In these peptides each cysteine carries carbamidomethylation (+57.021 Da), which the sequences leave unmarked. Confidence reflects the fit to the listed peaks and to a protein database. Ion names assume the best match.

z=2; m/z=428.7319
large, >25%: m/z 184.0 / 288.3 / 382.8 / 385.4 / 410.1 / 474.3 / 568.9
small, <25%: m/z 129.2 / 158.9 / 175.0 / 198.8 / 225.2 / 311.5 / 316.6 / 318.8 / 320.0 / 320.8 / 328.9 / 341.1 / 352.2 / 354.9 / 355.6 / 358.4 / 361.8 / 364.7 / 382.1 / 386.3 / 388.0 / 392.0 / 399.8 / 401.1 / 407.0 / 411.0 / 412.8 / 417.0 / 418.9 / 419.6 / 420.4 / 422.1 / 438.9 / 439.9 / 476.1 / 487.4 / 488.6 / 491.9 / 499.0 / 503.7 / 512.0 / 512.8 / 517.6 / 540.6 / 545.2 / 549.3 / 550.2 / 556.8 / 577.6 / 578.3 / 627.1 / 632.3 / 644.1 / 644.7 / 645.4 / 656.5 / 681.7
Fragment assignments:
175.0	y1 +R
288.3	y2 +L
417.0	y3 +E
474.3	y4 +G
545.2	y5 +A
316.6	y6(2+) +S
382.8	b4
439.9	b5 +G
568.9	b6 +E
422.1	b5-H2O
419.6	precursor-H2O(2+)
Shortlist: {"[-17.0265]-QISAGELR": "98%"}
Formula: C36H61N11O13
Calculated mass: 855.4450 Da
Matched intensity: 48%
Bonds covered: 6 of 7
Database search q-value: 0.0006
Source protein: Large ribosomal subunit protein uL13 (rplM, A0A2T5IHD5)
Position in protein: 87-94
Neutral mass: 855.449 Da

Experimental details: The specimen is from Trichococcus patagoniensis. Cells lysed by French press; 40 µg protein run briefly on SDS gel, Coomassie stained, reduced and carbamidomethylated, cut into 4 slices, in-gel trypsin digestion; nanoLC–LTQ-Orbitrap XL MS/MS. Enzyme: trypsin. Fragmentation type: CID. Fragment tolerance: 0.5 m/z.